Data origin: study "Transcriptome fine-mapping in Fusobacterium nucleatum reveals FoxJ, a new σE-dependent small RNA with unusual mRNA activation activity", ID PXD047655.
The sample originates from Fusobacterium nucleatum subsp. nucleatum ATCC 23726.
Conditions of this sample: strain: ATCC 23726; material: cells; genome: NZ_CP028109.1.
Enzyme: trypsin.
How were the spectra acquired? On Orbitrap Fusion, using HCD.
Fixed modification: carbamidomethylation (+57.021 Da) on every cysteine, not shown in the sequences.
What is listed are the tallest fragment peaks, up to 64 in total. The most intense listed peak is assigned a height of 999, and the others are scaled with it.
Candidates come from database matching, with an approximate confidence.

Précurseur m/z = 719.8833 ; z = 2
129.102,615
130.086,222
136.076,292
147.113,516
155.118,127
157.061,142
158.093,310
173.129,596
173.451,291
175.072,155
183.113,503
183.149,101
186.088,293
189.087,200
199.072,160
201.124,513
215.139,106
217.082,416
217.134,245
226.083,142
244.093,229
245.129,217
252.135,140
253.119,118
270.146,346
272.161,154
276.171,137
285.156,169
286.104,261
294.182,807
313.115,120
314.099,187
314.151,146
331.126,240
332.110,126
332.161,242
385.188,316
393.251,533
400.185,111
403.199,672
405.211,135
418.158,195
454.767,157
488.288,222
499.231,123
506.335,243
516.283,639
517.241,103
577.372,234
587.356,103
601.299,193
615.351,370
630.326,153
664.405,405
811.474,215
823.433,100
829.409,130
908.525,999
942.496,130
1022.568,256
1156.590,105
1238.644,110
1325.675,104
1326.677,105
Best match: ISSENPFSAIVFK 99%
Molecular formula: C67H103N15O20
Precursor error: +1.2 ppm
Explained intensity: 73%
Bonds covered: 11 of 12
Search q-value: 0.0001
Neutral mass: 1437.752 Da
Stretches of unproven order: S3-E4
Matched peaks:
| m/z | ion |
|---|---|
| 129.102 | y1-H2O |
| 130.086 | y1-NH3 |
| 147.113 | y1 |
| 157.061 | int SS-H2O |
| 173.129 | a2 |
| 175.072 | int SS |
| 183.113 | b2-H2O |
| 189.087 | int SE-CO |
| 199.072 | int SE-H2O |
| 201.124 | b2 |
| 217.082 | int SE |
| 217.134 | int PF-CO |
| 226.083 | int EN-H2O |
| 244.093 | int EN |
| 245.129 | int PF |
| 270.146 | b3-H2O |
| 272.161 | int SAI |
| 276.171 | y2-H2O |
| 294.182 | y2 |
| 313.115 | int SEN-H2O |
| 314.151 | int PFS-H2O |
| 331.126 | int SEN |
| 332.161 | int PFS |
| 393.251 | y3 |
| 403.199 | int PFSA |
| 418.158 | int SSEN |
| 454.767 | y8++ |
| 506.335 | y4 |
| 516.283 | int PFSAI |
| 577.372 | y5 |
| 615.351 | int PFSAIV |
| 664.405 | y6 |
| 811.474 | y7 |
| 908.525 | y8 |
| 1022.568 | y9 |
| 1238.644 | y11 |
| 1325.675 | y12 |
| 1326.677 | y12 13C |